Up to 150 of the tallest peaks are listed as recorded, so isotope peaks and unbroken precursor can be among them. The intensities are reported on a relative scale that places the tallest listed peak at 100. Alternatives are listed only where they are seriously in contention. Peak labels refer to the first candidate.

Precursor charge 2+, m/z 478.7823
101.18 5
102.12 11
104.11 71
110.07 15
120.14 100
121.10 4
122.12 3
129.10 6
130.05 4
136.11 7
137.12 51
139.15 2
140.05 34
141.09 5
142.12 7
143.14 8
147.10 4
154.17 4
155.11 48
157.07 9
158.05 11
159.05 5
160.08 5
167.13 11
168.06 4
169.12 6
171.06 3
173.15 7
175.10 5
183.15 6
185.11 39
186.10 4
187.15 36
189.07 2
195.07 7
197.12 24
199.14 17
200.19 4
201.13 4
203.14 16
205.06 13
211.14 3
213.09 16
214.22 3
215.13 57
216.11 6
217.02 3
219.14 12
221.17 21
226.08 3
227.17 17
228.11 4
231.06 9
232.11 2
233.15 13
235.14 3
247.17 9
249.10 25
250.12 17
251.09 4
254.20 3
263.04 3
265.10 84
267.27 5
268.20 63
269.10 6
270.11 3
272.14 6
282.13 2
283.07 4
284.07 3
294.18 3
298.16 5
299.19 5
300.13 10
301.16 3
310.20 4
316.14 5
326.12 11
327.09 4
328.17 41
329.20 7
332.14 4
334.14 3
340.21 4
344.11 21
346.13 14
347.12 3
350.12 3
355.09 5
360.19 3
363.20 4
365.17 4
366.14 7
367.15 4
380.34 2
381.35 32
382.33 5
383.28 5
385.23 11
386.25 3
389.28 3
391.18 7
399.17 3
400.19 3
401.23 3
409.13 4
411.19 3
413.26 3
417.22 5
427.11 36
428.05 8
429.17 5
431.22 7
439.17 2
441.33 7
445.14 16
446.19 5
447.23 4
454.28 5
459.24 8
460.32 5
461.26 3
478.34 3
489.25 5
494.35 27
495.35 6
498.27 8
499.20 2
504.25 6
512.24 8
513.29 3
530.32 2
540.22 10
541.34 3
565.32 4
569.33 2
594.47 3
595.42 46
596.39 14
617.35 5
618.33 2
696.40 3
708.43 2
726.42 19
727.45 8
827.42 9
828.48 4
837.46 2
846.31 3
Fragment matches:
155.11  y_1 +K(+8)
268.20  y_2 +L
381.35  y_3 +I
494.35  y_4 +L
595.42  y_5 +T
726.42  y_6 +M
827.42  y_7 +T
231.06  b_2 +ET
137.12  y_1-H2O
708.43  y_6-H2O
213.09  b_2-H2O
344.11  b_3-H2O
445.14  b_4-H2O
102.12  a_1
203.14  a_2
334.14  a_3
104.11  Imm-M
382.33  y_3 isotope
446.19  b_4-H2O isotope
495.35  y_4 isotope
596.39  y_5 isotope
727.45  y_6 isotope
828.48  y_7 isotope
Ranked matches:
1. ETMTLILK(+8) | secure
Modifications: a heavy SILAC label on K8; Formula: C36[13C]6H77N7[15N]2O13S; Error: -0.3 ppm; Bond coverage: 7 of 7; From protein: Ribosomal protein S6 kinase alpha-1 (RPS6KA1, Q15418); Taxon: Homo sapiens; Precursor neutral mass: 955.550 Da; Order not shown by the fragments: none

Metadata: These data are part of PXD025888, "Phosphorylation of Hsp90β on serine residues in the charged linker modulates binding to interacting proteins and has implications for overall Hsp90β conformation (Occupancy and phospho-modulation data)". Organism(s): Homo sapiens. For these measurements the instrument was Orbitrap Fusion. Fragment m/z values are accurate only to about 0.5.